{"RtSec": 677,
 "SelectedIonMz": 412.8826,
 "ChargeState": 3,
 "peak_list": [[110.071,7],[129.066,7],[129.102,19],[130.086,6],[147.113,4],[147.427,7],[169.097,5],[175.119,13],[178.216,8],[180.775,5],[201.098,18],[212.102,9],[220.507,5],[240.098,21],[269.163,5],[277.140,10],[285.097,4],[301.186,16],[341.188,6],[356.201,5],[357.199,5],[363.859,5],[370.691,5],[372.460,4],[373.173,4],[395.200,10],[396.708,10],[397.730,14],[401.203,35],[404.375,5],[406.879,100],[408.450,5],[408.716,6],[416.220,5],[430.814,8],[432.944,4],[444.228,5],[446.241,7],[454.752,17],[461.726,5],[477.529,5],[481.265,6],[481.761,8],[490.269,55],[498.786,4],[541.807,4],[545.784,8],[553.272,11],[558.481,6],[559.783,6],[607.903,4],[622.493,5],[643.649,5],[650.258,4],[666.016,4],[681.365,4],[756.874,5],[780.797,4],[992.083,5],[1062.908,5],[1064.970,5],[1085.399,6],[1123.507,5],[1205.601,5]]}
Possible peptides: {"EQANLKHDGPK": "99%"}
Modifications: none; Theoretical neutral mass: 1235.6258 Da; Explained intensity: 52%; Backbone bonds with an ion: 7 of 10; Residues the ladder does not order: E1-Q2, H7-D8, G9-P10
Peak annotations:
147.113  y1
301.186  y3
553.272  y5
277.140  y5(2+)
681.365  y6
341.188  y6(2+)
397.730  y7(2+)
454.752  y8(2+)
490.269  y9(2+)
129.102  y1-18
130.086  y1-17
446.241  y8-17(2+)
481.265  y9-18(2+)
481.761  y9-17(2+)
545.784  y10-17(2+)
240.098  b2-18
406.879  precursor-18(3+)
110.071  immonium H

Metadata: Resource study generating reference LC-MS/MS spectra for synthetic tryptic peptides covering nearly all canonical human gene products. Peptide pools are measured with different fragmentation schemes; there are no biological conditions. The sample: run type: standard. Fragmentation used: HCD. These are synthetic peptides, not a digest.